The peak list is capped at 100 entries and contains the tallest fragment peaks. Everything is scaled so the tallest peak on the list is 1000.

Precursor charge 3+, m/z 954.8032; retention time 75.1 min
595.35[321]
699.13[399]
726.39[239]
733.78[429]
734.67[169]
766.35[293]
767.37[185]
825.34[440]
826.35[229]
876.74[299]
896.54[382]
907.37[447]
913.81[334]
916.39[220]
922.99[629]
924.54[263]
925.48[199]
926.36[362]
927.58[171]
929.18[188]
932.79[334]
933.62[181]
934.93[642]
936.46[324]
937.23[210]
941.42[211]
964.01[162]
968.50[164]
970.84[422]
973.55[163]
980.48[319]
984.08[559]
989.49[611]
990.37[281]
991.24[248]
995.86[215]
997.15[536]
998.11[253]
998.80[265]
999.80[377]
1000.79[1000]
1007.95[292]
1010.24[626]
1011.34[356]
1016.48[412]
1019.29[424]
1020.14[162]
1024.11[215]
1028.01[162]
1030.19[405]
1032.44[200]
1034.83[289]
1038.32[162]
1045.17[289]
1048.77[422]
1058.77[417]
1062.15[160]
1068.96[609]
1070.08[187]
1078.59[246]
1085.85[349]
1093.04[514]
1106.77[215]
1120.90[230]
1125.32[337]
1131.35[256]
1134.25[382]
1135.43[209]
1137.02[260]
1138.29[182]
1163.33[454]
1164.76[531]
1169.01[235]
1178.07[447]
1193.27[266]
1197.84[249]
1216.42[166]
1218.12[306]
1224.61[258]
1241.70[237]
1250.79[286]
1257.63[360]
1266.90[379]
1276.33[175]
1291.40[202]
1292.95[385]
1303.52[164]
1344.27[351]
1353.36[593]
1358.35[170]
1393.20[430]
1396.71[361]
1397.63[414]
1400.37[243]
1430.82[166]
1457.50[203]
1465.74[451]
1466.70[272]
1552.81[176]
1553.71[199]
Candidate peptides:
1. THPSQSQ[+0.9840]PFADLSPEELTAVMSFLTK (45%)
2. THPSQ[+0.9840]SQPFADLSPEELTAVMSFLTK (45%)
Same sequence; the site is what is uncertain.
Protein: Amine oxidase [copper-containing] 3 (Aoc3, O70423) | Organism: Mus musculus | Observed mass: 2861.388 Da
Interpreted peaks (best match):
1068.96  b(20)++
984.08  b(18)++
1465.74  y(13)+
1178.07  b(22)++
825.34  y(7)+
733.78  y(13)++
1019.29  b(19)++
1048.77  y(19)++
1397.63  b(13)+
699.13  b(13)++
896.54  y(8)+
999.80  y(18)++
926.36  y(17)++
595.35  y(5)+
876.74  b(16)++
1466.70  y(13)+ iso1
924.54  b(17)-H2O++
726.39  y(6)+
826.35  y(7)+ iso1
1553.71  y(14)+ iso1
1552.81  y(14)+

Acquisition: The sample derives from Mus musculus. The sample: treatment: pulsed SILAC heavy lysine diet. Protease used: trypsin. Fragmentation was done with CID. MS2 resolution: low (0.5 m/z tolerance).